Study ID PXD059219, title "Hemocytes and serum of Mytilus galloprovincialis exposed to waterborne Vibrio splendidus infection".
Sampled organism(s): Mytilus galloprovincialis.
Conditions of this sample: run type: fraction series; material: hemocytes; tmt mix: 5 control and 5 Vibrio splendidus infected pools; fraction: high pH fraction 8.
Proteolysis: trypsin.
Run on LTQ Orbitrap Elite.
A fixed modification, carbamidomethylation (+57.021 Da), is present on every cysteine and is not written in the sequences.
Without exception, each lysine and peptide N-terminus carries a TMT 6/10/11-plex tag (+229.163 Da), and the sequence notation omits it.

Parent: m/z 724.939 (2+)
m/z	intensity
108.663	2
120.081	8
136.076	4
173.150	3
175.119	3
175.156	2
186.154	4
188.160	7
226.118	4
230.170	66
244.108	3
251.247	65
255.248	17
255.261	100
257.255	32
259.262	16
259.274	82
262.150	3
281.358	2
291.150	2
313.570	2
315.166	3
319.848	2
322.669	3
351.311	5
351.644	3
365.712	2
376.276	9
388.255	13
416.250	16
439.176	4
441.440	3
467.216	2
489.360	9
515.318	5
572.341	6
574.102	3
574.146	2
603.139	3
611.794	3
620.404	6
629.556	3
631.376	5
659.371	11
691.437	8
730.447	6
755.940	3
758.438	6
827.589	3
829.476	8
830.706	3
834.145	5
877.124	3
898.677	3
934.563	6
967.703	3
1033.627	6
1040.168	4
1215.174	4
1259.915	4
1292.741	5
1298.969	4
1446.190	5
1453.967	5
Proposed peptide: WVGSVAMLK
P(correct): 0.99
Could also be: n/a
Formula: C62[13C]8H115N13[15N]2O15S
Theoretical neutral mass: 1447.8627 Da
Explained intensity: 29%
Protein: Transglutaminase 1 (MGAL_10B021275, A0A8B6FEN0)
Location: 331-339
Protein's organism: Mytilus galloprovincialis
Measured neutral mass: 1447.863 Da
Residues whose order the peaks leave open: none
Peak annotations:
230.170 → whole tag
416.250 → b1
388.255 → a1
659.371 → b4
376.276 → y1
489.360 → y2
829.476 → b6
691.437 → y4
620.404 → y3
730.447 → a5
758.438 → b5
572.341 → b3
934.563 → y7
1033.627 → y8
515.318 → b2
631.376 → a4